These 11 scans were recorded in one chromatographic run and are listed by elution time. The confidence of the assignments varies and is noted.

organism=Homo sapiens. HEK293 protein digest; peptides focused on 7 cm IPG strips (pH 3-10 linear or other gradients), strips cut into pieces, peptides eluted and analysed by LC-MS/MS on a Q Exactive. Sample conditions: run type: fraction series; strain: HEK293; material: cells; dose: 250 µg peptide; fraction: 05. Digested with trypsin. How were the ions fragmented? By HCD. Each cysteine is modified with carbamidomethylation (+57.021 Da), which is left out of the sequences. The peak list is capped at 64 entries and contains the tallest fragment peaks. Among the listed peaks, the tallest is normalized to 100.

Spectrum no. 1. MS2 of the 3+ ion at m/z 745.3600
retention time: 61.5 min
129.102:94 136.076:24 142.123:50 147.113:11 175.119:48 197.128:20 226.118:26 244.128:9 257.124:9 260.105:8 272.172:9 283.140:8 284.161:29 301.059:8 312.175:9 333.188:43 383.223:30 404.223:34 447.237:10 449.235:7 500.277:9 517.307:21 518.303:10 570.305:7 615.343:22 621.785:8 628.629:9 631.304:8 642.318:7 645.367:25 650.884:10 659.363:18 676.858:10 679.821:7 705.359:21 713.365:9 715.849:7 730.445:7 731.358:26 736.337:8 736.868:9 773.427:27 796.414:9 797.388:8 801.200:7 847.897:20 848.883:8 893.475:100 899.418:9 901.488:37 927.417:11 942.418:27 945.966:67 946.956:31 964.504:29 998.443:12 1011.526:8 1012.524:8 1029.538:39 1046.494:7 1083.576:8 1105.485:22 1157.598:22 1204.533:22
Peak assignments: [(175.119, "y1+"), (312.175, "y2+"), (659.363, "y5+"), (796.414, "y6+"), (893.475, "y7+"), (447.237, "y7++"), (964.504, "y8+"), (715.849, "y12++"), (797.388, "y13++"), (847.897, "y14++"), (945.966, "y16++"), (642.318, "y11-H2O++"), (136.076, "Imm-Y")]
Best match: [Carbamyl]-GDKPVTYEEAHAPHYIAHR
Estimated confidence: 99%
From protein: Small ribosomal subunit protein uS3m (MRPS24, Q96EL2) | Organism: Homo sapiens | Precursor neutral mass: 2233.058 Da

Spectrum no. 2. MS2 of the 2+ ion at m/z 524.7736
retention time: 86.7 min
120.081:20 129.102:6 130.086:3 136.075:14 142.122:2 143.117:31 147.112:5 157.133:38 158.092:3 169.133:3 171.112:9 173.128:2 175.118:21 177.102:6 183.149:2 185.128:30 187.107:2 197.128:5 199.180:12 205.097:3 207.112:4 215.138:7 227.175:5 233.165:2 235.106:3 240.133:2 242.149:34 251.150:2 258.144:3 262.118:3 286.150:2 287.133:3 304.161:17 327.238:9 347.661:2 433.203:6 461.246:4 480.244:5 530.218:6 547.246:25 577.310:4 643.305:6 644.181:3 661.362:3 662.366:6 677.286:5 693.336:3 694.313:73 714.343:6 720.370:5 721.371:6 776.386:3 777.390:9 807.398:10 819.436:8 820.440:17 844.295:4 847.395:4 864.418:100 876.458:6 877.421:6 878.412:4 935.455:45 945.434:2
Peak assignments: [(175.118, "y1+"), (304.161, "y2+"), (433.203, "y3+"), (547.246, "y4+"), (694.313, "y5+"), (347.661, "y5++"), (807.398, "y6+"), (864.418, "y7+"), (935.455, "y8+"), (185.128, "b2+"), (242.149, "b3+"), (158.092, "y1-NH3+"), (286.150, "y2-H2O+"), (287.133, "y2-NH3+"), (530.218, "y4-NH3+"), (677.286, "y5-NH3+"), (847.395, "y7-NH3+"), (157.133, "a2+"), (143.117, "internal GL-CO"), (171.112, "internal GL"), (262.118, "internal FN"), (120.081, "Imm-F")]
Best match: LAGLFNEQ[Deamidated]R
Estimated confidence: 99%
From protein: Hypoxia up-regulated protein 1 (HYOU1, Q9Y4L1) | Organism: Homo sapiens | Precursor neutral mass: 1047.533 Da

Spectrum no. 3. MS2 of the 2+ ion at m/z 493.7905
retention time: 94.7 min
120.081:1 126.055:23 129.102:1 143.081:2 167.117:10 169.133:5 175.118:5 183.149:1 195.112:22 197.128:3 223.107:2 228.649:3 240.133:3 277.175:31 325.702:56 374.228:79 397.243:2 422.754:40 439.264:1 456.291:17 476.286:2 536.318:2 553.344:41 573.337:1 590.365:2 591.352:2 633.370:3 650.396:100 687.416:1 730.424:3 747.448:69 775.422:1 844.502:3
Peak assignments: [(175.118, "y1+"), (456.291, "y4+"), (228.649, "y4++"), (553.344, "y5+"), (277.175, "y5++"), (650.396, "y6+"), (325.702, "y6++"), (747.448, "y7+"), (374.228, "y7++"), (844.502, "y8+"), (422.754, "y8++"), (143.081, "b1+"), (240.133, "b2+"), (439.264, "y4-NH3+"), (536.318, "y5-NH3+"), (633.370, "y6-NH3+"), (730.424, "y7-NH3+"), (167.117, "internal PP-CO"), (195.112, "internal PP"), (476.286, "internal PPPIA"), (573.337, "internal PPPPIA")]
Best match: [Carbamyl]-VPPPPPIAR
Estimated confidence: 99%
From protein: Heterogeneous nuclear ribonucleoproteins C1/C2 (HNRNPC, P07910) | Organism: Homo sapiens | Precursor neutral mass: 985.566 Da

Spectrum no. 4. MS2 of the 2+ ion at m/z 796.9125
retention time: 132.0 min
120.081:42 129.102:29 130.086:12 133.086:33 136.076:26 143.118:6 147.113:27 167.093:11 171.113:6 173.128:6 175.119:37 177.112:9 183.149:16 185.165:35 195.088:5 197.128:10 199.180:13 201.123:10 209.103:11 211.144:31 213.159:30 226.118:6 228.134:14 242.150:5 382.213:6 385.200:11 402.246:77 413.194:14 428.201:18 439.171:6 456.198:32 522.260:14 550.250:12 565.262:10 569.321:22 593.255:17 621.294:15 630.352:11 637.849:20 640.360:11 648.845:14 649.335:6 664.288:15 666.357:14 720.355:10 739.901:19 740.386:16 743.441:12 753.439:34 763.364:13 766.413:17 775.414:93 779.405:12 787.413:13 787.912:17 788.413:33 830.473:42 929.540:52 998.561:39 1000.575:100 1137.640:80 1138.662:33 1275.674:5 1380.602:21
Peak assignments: [(175.119, "y1+"), (402.246, "y4+"), (630.352, "y6+"), (743.441, "y7+"), (830.473, "y8+"), (929.540, "y9+"), (1000.575, "y10+"), (1137.640, "y11+"), (569.321, "y11++"), (637.849, "y12++"), (666.357, "y13++"), (739.901, "y14++"), (456.198, "b4+"), (593.255, "b5+"), (664.288, "b6+"), (763.364, "b7+"), (428.201, "a4+"), (565.262, "a5+"), (787.912, "p-H2O++"), (788.413, "p-NH3++"), (143.118, "internal AV-CO"), (167.093, "internal GH-CO"), (171.113, "internal AV"), (173.128, "internal SL-CO"), (195.088, "internal GH"), (201.123, "internal SL"), (209.103, "internal HA"), (228.134, "internal GGL"), (120.081, "Imm-F")]
Best match: [Carbamyl]-AFGHHAVSLLDGGLR
Estimated confidence: 99%
From protein: 3-mercaptopyruvate sulfurtransferase (MPST, P25325) | Organism: Homo sapiens | Precursor neutral mass: 1591.810 Da

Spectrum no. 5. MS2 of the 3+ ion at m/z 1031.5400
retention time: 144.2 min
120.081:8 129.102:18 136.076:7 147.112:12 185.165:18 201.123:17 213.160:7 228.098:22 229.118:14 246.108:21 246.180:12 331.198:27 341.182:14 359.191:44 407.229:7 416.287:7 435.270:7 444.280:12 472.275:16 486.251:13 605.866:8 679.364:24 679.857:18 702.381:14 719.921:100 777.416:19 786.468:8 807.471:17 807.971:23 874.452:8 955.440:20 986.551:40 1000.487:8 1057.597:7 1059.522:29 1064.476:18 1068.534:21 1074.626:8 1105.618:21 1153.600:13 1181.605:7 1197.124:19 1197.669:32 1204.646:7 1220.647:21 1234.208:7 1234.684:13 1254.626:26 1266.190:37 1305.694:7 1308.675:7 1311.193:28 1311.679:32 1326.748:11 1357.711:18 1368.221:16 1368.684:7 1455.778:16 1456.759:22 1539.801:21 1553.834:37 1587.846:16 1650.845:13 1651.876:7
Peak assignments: [(147.112, "y1+"), (246.180, "y2+"), (416.287, "y4+"), (786.468, "y7+"), (1105.618, "y10+"), (1220.647, "y11+"), (1357.711, "y12+"), (679.364, "y12++"), (1456.759, "y13+"), (1553.834, "y14+"), (777.416, "y14++"), (1197.124, "y23++"), (1311.193, "y25++"), (246.108, "b3+"), (359.191, "b4+"), (472.275, "b5+"), (1254.626, "b13+"), (1539.801, "b16+"), (129.102, "y1-H2O+"), (228.098, "b3-H2O+"), (341.182, "b4-H2O+"), (331.198, "a4+"), (444.280, "a5+"), (136.076, "Imm-Y")]
Best match: STGLILDSGATHTTAIPVHDGYVLQQ[Deamidated]GIVK
Estimated confidence: 50%
Not ruled out: STGLILDSGATHTTAIPVHDGYVLQ[Deamidated]QGIVK, 45%
Positional isomers that this scan does not fully resolve.
From protein: Actin-like protein 6A (ACTL6A, O96019) | Organism: Homo sapiens | Precursor neutral mass: 3091.598 Da

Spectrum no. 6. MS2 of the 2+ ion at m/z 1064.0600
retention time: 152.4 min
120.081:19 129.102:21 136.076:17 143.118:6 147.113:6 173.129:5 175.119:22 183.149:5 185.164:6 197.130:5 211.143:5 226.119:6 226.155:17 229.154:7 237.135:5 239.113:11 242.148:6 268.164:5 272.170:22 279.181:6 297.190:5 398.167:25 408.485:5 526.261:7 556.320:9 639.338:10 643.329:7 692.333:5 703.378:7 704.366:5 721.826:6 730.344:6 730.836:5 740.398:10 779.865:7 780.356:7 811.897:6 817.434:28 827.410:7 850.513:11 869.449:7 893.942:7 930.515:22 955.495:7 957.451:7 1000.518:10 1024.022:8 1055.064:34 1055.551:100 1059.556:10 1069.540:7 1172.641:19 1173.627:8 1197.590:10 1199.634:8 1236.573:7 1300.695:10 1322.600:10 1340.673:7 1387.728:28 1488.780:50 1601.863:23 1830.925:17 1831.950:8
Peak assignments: [(175.119, "y1+"), (272.170, "y2+"), (556.320, "y5+"), (703.378, "y6+"), (817.434, "y7+"), (930.515, "y8+"), (1059.556, "y9+"), (1172.641, "y10+"), (1300.695, "y11+"), (1387.728, "y12+"), (1488.780, "y13+"), (1601.863, "y14+"), (1830.925, "y16+"), (226.155, "b2+"), (297.190, "b3+"), (526.261, "b5+"), (639.338, "b6+"), (740.398, "b7+"), (827.410, "b8+"), (955.495, "b9+"), (1197.590, "b11+"), (279.181, "b3-H2O+"), (704.366, "b13-NH3++"), (1055.064, "p-H2O++"), (1055.551, "p-NH3++"), (183.149, "internal LP-CO"), (211.143, "internal LP"), (242.148, "internal QL"), (398.167, "internal PAND"), (120.081, "Imm-F")]
Best match: KPANDITSQLEINFGNLPR
Estimated confidence: 99%
From protein: Intracellular hyaluronan-binding protein 4 (HABP4, Q5JVS0) | Organism: Homo sapiens | Precursor neutral mass: 2126.105 Da

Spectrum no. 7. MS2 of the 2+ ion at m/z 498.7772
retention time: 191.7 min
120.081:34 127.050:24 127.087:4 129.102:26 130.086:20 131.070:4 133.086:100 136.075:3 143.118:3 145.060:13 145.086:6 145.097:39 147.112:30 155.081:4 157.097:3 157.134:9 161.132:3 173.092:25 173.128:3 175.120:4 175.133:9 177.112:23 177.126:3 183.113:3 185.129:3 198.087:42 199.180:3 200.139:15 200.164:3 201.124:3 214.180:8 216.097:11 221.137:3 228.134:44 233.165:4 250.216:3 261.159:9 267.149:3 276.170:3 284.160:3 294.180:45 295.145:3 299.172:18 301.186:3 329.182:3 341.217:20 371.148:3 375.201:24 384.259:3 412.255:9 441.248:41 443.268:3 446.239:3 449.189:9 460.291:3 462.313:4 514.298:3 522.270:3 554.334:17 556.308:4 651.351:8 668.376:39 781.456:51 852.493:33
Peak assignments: [(147.112, "y1+"), (294.180, "y2+"), (441.248, "y3+"), (554.334, "y4+"), (668.376, "y5+"), (781.456, "y6+"), (852.493, "y7+"), (145.060, "b1+"), (216.097, "b2+"), (329.182, "b3+"), (556.308, "b5+"), (129.102, "y1-H2O+"), (130.086, "y1-NH3+"), (276.170, "y2-H2O+"), (651.351, "y5-NH3+"), (198.087, "b2-H2O+"), (301.186, "a3+"), (157.134, "internal AL-CO"), (185.129, "internal AL"), (200.139, "internal LN-CO"), (228.134, "internal LN"), (233.165, "internal LF-CO"), (261.159, "internal LF"), (267.149, "internal FF-CO"), (295.145, "internal FF"), (299.172, "internal ALN"), (341.217, "internal LNL"), (375.201, "internal NLF"), (412.255, "internal ALNL"), (522.270, "internal NLFF"), (120.081, "Imm-F")]
Best match: [Carbamyl]-TALNLFFK
Estimated confidence: 99%
From protein: Coatomer subunit alpha (COPA, P53621) | Organism: Homo sapiens | Precursor neutral mass: 995.540 Da

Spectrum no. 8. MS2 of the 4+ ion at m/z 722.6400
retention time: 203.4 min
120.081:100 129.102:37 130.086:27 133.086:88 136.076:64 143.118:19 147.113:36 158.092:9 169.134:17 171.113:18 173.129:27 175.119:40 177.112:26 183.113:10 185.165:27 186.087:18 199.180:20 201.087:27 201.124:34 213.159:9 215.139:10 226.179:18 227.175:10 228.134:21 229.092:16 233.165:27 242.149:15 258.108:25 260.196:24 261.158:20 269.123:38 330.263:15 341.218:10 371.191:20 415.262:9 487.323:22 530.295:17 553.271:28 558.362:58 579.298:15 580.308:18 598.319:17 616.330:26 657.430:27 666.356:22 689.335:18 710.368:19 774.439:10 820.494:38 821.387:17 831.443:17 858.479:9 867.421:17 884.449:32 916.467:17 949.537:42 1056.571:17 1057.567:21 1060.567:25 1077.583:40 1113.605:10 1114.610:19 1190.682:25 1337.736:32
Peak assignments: [(147.113, "y1+"), (260.196, "y2+"), (487.323, "y4+"), (558.362, "y5+"), (657.430, "y6+"), (820.494, "y7+"), (949.537, "y8+"), (1190.682, "y10+"), (1337.736, "y11+"), (201.124, "b2+"), (616.330, "b6+"), (884.449, "b9+"), (129.102, "y1-H2O+"), (130.086, "y1-NH3+"), (1060.567, "y9-NH3+"), (530.295, "y9-H2O++"), (183.113, "b2-H2O+"), (371.191, "b4-H2O+"), (598.319, "b6-H2O+"), (867.421, "b9-NH3+"), (173.129, "a2+"), (143.118, "internal VA-CO"), (158.092, "internal AN-CO"), (171.113, "internal VA"), (186.087, "internal AN"), (199.180, "internal LL-CO"), (227.175, "internal LL"), (228.134, "internal LN"), (229.092, "internal NN"), (233.165, "internal IF-CO"), (242.149, "internal QI"), (258.108, "internal QE"), (261.158, "internal IF"), (269.123, "internal NPG"), (341.218, "internal NLL"), (553.271, "internal PVNNQ"), (666.356, "internal PVNNQI"), (120.081, "Imm-F"), (136.076, "Imm-Y")]
Best match: ISTSLNPGNPVNNQIFLQEYVANLLK as its M+1 isotope
Estimated confidence: 85%
Not ruled out: something unlisted, 15%
From protein: Exportin-1 (XPO1, O14980) | Organism: Homo sapiens | Precursor neutral mass: 2886.531 Da (M+1 peak)

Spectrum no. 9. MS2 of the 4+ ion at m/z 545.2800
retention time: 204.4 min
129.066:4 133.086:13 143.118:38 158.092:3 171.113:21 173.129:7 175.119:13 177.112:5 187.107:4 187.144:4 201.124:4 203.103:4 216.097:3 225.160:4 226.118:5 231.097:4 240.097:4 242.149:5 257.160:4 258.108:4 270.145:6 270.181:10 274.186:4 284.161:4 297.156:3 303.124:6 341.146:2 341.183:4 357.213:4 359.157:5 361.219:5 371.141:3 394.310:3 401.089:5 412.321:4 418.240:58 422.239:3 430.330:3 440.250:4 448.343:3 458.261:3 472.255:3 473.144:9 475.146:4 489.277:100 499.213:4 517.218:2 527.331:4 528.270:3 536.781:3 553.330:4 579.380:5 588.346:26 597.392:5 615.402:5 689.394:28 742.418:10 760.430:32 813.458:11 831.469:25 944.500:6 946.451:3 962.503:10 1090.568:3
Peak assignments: [(175.119, "y1+"), (274.186, "y2+"), (361.219, "y3+"), (418.240, "y4+"), (489.277, "y5+"), (588.346, "y6+"), (689.394, "y7+"), (760.430, "y8+"), (831.469, "y9+"), (962.503, "y10+"), (1090.568, "y11+"), (171.113, "b2+"), (270.181, "b3+"), (357.213, "b4+"), (458.261, "b5+"), (158.092, "y1-NH3+"), (257.160, "y2-NH3+"), (472.255, "y5-NH3+"), (742.418, "y8-H2O+"), (813.458, "y9-H2O+"), (944.500, "y10-H2O+"), (536.781, "y11-H2O++"), (946.451, "y19-NH3++"), (440.250, "b5-H2O+"), (553.330, "b6-H2O+"), (143.118, "a2+"), (129.066, "internal AG"), (173.129, "internal TV-CO"), (187.107, "internal VS"), (201.124, "internal TV"), (203.103, "internal TE-CO"), (216.097, "internal AGS"), (231.097, "internal TE"), (240.097, "internal EQ-H2O"), (258.108, "internal EQ"), (341.146, "internal TEQ-H2O"), (359.157, "internal TEQ")]
Best match: GLVSTLQ[Deamidated]SATEQMAATVAGSVR
Estimated confidence: 75%
Not ruled out: GLVSTLQSATEQ[Deamidated]MAATVAGSVR, 15%
Positional isomers that this scan does not fully resolve.
From protein: Enhancer of mRNA-decapping protein 4 (EDC4, Q6P2E9) | Organism: Homo sapiens | Precursor neutral mass: 2177.091 Da

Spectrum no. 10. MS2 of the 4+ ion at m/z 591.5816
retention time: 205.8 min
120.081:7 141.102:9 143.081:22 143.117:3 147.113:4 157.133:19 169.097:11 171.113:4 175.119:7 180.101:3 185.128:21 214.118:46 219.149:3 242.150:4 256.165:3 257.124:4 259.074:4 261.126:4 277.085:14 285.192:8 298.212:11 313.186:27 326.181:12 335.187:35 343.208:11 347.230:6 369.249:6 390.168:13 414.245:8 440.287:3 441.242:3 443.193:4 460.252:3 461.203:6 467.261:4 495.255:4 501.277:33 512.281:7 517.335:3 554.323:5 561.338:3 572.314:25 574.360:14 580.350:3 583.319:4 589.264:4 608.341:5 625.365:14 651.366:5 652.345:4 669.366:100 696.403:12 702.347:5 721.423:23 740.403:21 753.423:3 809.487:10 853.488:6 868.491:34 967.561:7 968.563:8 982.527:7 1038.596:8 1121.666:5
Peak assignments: [(175.119, "y1+"), (343.208, "y3+"), (414.245, "y4+"), (501.277, "y5+"), (572.314, "y6+"), (669.366, "y7+"), (335.187, "y7++"), (740.403, "y8+"), (853.488, "y9+"), (982.527, "y10+"), (185.128, "b2+"), (298.212, "b3+"), (369.249, "b4+"), (554.323, "b6+"), (625.365, "b7+"), (696.403, "b8+"), (809.487, "b9+"), (1121.666, "b12+"), (326.181, "y3-NH3+"), (652.345, "y7-NH3+"), (608.341, "b7-NH3+"), (157.133, "a2+"), (141.102, "internal AP-CO"), (143.081, "internal AA"), (169.097, "internal AP"), (242.150, "internal LQ"), (256.165, "internal AAL"), (257.124, "internal AGQ"), (259.074, "internal M[Oxidation]E-H2O"), (261.126, "internal LM[Oxidation]"), (277.085, "internal M[Oxidation]E"), (313.186, "internal LQA"), (390.168, "internal LM[Oxidation]E"), (461.203, "internal ALM[Oxidation]E"), (495.255, "internal PASAPA")]
Best match: ALLAGQAALLQALM[Oxidation]ELAPASAPAR
Estimated confidence: 99%
From protein: Protein HGH1 homolog (HGH1, Q9BTY7) | Organism: Homo sapiens | Precursor neutral mass: 2362.297 Da

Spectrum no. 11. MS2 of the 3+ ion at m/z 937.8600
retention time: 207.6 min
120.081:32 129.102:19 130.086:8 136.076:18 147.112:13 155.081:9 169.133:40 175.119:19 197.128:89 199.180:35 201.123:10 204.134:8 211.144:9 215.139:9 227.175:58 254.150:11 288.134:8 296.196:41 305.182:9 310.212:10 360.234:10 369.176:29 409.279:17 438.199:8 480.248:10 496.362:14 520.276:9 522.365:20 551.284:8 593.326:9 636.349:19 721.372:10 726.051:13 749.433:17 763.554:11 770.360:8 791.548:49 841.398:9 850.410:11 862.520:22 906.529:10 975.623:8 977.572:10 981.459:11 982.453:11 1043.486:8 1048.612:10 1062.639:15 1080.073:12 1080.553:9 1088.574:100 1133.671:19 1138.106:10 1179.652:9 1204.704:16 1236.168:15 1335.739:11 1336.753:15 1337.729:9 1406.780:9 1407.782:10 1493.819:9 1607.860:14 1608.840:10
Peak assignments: [(175.119, "y1+"), (360.234, "y3+"), (636.349, "y5+"), (749.433, "y6+"), (862.520, "y7+"), (1062.639, "y9+"), (1133.671, "y10+"), (1204.704, "y11+"), (1335.739, "y12+"), (1406.780, "y13+"), (1493.819, "y14+"), (1607.860, "y15+"), (1088.574, "y21++"), (1138.106, "y22++"), (1236.168, "y24++"), (227.175, "b2+"), (1080.073, "y21-NH3++"), (199.180, "a2+"), (254.150, "internal VPG"), (296.196, "internal PVV"), (310.212, "internal IPV"), (369.176, "internal PGVD"), (409.279, "internal IPVV"), (120.081, "Imm-F"), (1336.753, "y12+ isotope"), (1407.782, "y13+ isotope")]
Best match: LLIPVVPGVDSLNSAMAASILLFEGKR as its M+1 isotope
Estimated confidence: 90%
From protein: rRNA methyltransferase 3, mitochondrial (MRM3, Q9HC36) | Organism: Homo sapiens | Precursor neutral mass: 2810.558 Da (M+1 peak)